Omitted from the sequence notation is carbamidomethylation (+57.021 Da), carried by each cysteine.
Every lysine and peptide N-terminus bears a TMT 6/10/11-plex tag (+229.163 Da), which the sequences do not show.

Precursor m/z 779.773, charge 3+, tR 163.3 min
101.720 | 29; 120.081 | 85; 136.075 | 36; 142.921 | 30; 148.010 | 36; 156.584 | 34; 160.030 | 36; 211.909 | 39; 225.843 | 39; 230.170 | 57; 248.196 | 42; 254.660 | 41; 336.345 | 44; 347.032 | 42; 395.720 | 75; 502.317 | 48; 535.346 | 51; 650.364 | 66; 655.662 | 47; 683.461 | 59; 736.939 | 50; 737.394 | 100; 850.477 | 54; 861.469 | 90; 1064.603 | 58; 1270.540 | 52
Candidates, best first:
1) VGLSGM[Oxidation]AIADITLLSGFSALR	90%
Modified residues: oxidation on M6
Bond coverage: 5 of 20
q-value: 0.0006
Protein: C4a anaphylatoxin (A0ABI7YU38)
Residues: 1582-1602
Taxon: Felis catus
Order not fixed by the main ion series: V1-A7, I8-I11, T12-L13, G16-R21
Annotation:
y7 737.394
b7 861.469
imm(F) 120.081
y6 650.364
y10 1064.603
cleaved tag 230.170
y8 850.477

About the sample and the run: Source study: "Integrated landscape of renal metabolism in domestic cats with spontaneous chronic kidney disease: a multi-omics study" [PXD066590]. Organism(s): Felis catus. Sample details: material: kidney medulla. Proteins were proteolysed with trypsin. The instrument was Orbitrap Fusion Lumos.